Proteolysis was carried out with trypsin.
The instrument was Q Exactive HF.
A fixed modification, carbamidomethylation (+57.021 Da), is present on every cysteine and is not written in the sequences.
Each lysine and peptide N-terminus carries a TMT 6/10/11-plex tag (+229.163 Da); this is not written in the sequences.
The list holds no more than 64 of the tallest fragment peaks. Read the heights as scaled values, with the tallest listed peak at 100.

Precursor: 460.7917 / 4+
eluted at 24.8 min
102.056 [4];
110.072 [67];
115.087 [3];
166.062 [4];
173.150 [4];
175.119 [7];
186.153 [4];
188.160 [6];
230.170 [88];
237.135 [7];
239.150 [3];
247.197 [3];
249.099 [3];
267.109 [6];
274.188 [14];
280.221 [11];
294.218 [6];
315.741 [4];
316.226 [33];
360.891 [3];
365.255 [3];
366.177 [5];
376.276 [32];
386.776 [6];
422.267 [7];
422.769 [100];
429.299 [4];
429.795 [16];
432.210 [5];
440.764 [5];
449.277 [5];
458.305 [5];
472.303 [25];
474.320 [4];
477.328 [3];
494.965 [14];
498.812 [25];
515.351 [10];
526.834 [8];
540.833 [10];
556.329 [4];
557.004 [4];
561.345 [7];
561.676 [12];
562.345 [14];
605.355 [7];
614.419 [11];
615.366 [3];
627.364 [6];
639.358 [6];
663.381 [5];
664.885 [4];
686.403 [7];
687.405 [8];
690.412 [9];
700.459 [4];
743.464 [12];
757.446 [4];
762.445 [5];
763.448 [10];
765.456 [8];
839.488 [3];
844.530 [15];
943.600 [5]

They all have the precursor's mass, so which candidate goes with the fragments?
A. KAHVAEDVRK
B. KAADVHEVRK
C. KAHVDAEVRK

B = KAADVHEVRK. How many b and y ions does each candidate match? 5 for A, 15 for B and 7 for C.

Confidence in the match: 99%
Peak identities: y1 376.276, y3++ 316.226, y5++ 449.277, y6++ 498.812, y7++ 556.329, y9++ 627.364, b1++ 294.218, b3++ 365.255, b4 844.530, b4++ 422.769, b5 943.600, b5++ 472.303, b6++ 540.833, b6+++ 360.891, b7++ 605.355, y2-NH3 515.351, y3-NH3 614.419, y4-NH3 743.464, y5-NH3++ 440.764, internal-VH 237.135, internal-HE-H2O 249.099, internal-HE 267.109, internal-VHE 366.177, E immonium 102.056, H immonium 110.072, intact tag 230.170